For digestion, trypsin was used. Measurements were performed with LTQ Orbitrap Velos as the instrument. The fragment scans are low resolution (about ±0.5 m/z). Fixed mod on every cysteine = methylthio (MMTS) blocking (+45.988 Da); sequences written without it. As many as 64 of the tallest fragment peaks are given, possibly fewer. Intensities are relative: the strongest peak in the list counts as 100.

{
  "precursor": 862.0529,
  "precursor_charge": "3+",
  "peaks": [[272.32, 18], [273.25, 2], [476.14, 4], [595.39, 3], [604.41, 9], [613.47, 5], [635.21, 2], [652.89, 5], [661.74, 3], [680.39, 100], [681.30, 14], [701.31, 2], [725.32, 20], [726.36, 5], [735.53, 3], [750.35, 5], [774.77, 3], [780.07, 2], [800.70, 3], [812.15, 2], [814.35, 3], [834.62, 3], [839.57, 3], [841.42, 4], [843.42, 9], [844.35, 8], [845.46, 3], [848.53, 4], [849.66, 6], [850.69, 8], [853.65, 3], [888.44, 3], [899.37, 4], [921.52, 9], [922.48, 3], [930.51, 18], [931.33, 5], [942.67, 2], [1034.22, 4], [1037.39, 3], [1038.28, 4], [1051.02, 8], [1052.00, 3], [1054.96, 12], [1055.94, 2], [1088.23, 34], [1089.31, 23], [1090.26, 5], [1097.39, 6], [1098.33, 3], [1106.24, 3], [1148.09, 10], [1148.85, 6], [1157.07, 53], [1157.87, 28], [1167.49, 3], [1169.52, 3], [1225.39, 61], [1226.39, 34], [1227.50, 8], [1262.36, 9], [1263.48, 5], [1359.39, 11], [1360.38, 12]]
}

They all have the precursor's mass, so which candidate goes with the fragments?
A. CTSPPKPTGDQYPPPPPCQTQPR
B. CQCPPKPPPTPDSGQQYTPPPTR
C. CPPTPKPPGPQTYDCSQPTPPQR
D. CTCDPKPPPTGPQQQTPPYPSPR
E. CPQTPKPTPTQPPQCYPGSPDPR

Best fit: E
Count the b and y ions that match: 5 for A, 1 for B, 2 for C, 5 for D and 23 for E.

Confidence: 0.99
Labelled peaks: 725.32 -> y7+ | 1037.39 -> y9+ | 1262.36 -> y11+ | 1359.39 -> y12+ | 680.39 -> y12++ | 843.42 -> y15++ | 1054.96 -> y19++ | 1169.52 -> y21++ | 476.14 -> b4+ | 899.37 -> b8+ | 1097.39 -> b10+ | 1225.39 -> b11+ | 661.74 -> b12++ | 930.51 -> b16++ | 1051.02 -> b19++ | 1157.07 -> b21++ | 604.41 -> b11-H2O++ | 921.52 -> b16-H2O++ | 1148.09 -> b21-H2O++ | 726.36 -> y7+ isotope | 1098.33 -> b10+ isotope | 1226.39 -> b11+ isotope | 1263.48 -> y11+ isotope | 1360.38 -> y12+ isotope